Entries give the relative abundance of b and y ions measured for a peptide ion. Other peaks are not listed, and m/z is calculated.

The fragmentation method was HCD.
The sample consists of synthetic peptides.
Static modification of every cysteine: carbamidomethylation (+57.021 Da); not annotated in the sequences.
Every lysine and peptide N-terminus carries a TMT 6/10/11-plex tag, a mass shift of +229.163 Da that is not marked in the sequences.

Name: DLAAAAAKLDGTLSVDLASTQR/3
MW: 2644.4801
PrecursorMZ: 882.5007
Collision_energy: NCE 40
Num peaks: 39
175.119 390 y1
303.178 80 y2
345.197 779 b1
404.225 50 y3
458.281 410 b2
491.257 70 y4
529.318 509 b3
562.294 100 y5
585.866 350 b8++
600.355 470 b4
642.408 140 b9++
671.393 430 b5
675.378 999 y6
699.922 569 b10++
728.432 120 b11++
742.430 330 b6
778.956 180 b12++
790.405 130 y7
813.467 180 b7
835.498 110 b13++
879.014 100 b14++
889.474 80 y8
917.018 50 y15++
928.548 30 b15++
952.536 70 y16++
976.506 170 y9
986.062 370 b16++
988.055 50 y17++
1023.573 80 y18++
1042.604 60 b17++
1059.092 50 y19++
1089.590 120 y10
1094.610 50 y20++
1151.152 70 y21++
1190.638 70 y11
1236.192 50 b21++
1247.659 729 y12
1362.686 160 y13
1475.770 120 y14

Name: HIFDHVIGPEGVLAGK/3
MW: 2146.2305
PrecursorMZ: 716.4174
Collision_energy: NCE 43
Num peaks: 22
314.194 10 b3++
367.229 420 b1
371.708 190 b4++
376.276 110 y1
433.297 350 y2
440.237 739 b5++
480.313 290 b2
489.772 80 b6++
504.334 350 y3
546.314 10 b7++
617.418 270 y4
627.382 210 b3
716.487 40 y5
742.409 999 b4
773.508 80 y6
879.467 180 b5
902.551 20 y7
978.536 40 b6
999.604 30 y8
1056.625 50 y9
1091.620 10 b7
1169.709 10 y10

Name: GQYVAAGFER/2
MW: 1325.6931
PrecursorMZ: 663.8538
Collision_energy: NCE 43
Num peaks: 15
175.119 999 y1
287.192 320 b1
304.162 70 y2
415.250 500 b2
451.230 30 y3
508.251 60 y4
578.314 470 b3
677.382 280 b4
748.419 200 b5
819.456 80 b6
876.478 130 b7
912.457 50 y8
1023.546 20 b8
1040.516 10 y9
1152.589 30 b9

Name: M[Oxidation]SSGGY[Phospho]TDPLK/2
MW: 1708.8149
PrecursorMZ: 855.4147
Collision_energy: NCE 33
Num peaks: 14
376.276 200 y1
377.206 60 b1
464.238 30 b2
489.360 10 y2
551.270 30 b3
586.413 999 y3
608.291 10 b4
701.440 30 y4
802.487 20 y5
1102.538 10 y7
1124.417 200 b8
1159.560 20 y8
1246.592 20 y9
1333.624 30 y10

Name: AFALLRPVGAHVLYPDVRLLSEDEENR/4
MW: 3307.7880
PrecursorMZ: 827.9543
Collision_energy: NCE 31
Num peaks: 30
175.119 30 y1
289.162 80 y2
301.207 20 b1
418.204 20 y3
451.295 50 b6++
454.945 10 b11+++
487.968 10 b12+++
525.663 10 b13+++
547.247 70 y4
632.397 10 b4
662.274 10 y5
680.347 999 y11++
731.448 60 b12++
735.767 20 b18+++
745.481 10 b5
786.387 10 y13++
787.990 80 b13++
869.522 100 b14++
878.349 10 y7
883.181 10 b22+++
921.523 80 b23+++
924.460 10 y15++
954.514 10 y25+++
964.538 20 b24+++
975.562 549 b16++
991.433 10 y8
1007.552 50 b25+++
1045.566 20 b26+++
1104.517 20 y9
1204.614 40 y21++

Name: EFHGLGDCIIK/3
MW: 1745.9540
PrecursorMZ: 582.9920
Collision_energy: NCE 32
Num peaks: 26
322.174 300 b3++
350.684 719 b4++
359.213 60 b1
376.276 569 y1
381.741 20 y4++
407.226 160 b5++
435.737 170 b6++
489.360 999 y2
493.251 669 b7++
506.281 160 b2
573.266 480 b8++
602.444 290 y3
621.347 20 y9++
629.808 110 b9++
643.340 190 b3
686.350 20 b10++
700.362 130 b4
762.474 210 y4
813.446 50 b5
870.467 20 b6
877.501 80 y5
934.523 210 y6
985.494 70 b7
1047.607 20 y7
1104.628 20 y8
1145.525 20 b8

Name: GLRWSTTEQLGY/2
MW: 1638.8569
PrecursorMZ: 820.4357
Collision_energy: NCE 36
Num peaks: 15
182.081 210 y1
239.103 220 y2
287.192 30 b1
352.187 40 y3
400.276 50 b2
465.772 20 b6++
516.295 80 b7++
556.377 50 b3
580.817 569 b8++
644.846 999 b9++
701.388 220 b10++
729.899 180 b11++
1031.583 30 b7
1160.626 160 b8
1288.685 80 b9